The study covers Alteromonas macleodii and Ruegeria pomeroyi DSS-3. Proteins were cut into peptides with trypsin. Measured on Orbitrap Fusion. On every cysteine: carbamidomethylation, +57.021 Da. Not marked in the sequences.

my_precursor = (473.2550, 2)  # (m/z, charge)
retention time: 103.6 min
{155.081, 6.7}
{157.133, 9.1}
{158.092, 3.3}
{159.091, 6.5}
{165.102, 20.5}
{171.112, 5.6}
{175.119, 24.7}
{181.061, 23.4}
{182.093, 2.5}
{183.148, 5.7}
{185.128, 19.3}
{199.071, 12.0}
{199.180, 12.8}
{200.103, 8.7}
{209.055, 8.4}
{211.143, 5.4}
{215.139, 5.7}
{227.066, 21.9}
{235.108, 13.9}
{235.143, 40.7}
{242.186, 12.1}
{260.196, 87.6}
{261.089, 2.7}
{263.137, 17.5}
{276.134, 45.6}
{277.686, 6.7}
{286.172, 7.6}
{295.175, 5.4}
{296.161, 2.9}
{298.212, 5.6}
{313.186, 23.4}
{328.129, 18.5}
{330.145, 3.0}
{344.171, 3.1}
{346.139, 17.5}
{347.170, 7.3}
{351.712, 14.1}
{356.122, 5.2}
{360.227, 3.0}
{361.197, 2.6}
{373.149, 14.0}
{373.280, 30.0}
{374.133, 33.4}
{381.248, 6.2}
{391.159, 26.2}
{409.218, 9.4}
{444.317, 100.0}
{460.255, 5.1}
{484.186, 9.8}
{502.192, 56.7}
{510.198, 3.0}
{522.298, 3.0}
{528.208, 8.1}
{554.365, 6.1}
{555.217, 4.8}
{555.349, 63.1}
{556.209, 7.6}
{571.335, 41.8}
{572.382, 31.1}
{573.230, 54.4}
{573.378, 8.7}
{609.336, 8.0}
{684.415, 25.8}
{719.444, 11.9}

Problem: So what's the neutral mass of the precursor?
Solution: A neutral mass of 944.495 Da follows from (m/z − 1.00728) × 2.

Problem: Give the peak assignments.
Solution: y2 +IK = 260.196; y3 +L = 373.280; y4 +A = 444.317; y6 +FQ = 719.444; y6++ = 360.227; b2 +[Gln->pyro-Glu]-QD = 227.066; b3 +F = 374.133; b4 +Q = 502.192; b5 +A = 573.230; y2-H2O = 242.186; y5-NH3 = 555.349; y6-NH3++ = 351.712; b2-H2O = 209.055; b3-H2O = 356.122; b4-H2O = 484.186; b5-H2O = 555.217; a2 = 199.071; a3 = 346.139; int AL-CO = 157.133; int AL = 185.128; int QA = 200.103; int FQ = 276.134; int ALI = 298.212; int QAL = 313.186; int FQA = 347.170; int DFQ = 391.159; int FQAL = 460.255

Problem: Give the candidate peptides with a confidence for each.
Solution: [Gln->pyro-Glu]-QDFQALIK - high, 99%

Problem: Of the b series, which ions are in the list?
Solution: b2, b3, b4 and b5.